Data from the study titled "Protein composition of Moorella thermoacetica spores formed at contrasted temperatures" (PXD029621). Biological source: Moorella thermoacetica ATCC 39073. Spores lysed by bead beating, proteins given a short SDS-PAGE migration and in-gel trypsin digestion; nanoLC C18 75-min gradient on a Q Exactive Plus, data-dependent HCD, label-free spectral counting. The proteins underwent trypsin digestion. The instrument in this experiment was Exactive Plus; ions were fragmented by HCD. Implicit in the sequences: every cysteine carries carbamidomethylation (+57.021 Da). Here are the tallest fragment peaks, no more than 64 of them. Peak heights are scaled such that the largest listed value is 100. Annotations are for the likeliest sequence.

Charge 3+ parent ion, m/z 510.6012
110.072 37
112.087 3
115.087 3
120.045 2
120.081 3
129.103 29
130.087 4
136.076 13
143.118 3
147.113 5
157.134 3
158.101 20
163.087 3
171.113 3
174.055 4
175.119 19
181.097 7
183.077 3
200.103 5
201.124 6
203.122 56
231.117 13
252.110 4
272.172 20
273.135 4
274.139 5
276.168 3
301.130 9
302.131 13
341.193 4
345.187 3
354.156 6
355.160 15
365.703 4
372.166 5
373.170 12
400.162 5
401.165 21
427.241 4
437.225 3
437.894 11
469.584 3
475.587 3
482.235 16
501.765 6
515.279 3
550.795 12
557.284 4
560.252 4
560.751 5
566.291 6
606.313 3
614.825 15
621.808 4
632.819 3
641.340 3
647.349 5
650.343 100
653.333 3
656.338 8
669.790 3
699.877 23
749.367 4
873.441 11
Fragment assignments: imm(R-17) at 112.087 | internal VA-28 at 143.118 | internal VA at 171.113 | y1 at 175.119 | internal AQ at 200.103 | internal VT at 201.124 | a2 at 203.122 | b2 at 231.117 | y2 at 276.168 | internal AQAR at 427.241 | y8^2 at 437.225 | y9^2 at 515.279 | y10^2 at 550.795 | y11-17^2 at 606.313 | y11^2 at 614.825 | y12-18^2 at 641.340 | y6 at 647.349 | y12^2 at 650.343 | y13^2 at 699.877 | y8 at 873.441
Peptide candidates:
- MVAQARPEGVTNTR	99%
Formula: C62H108N22O21S | Precursor mass error: +2.5 ppm | Intensity explained: 46% | Backbone bonds with an ion: 9 of 13 | Protein: Asp/Glu racemase (Moth_0208, Q2RLZ6) | Location: 131-144 | Observed mass: 1528.782 Da | Order not shown by the fragments: P7-E8, G9-N12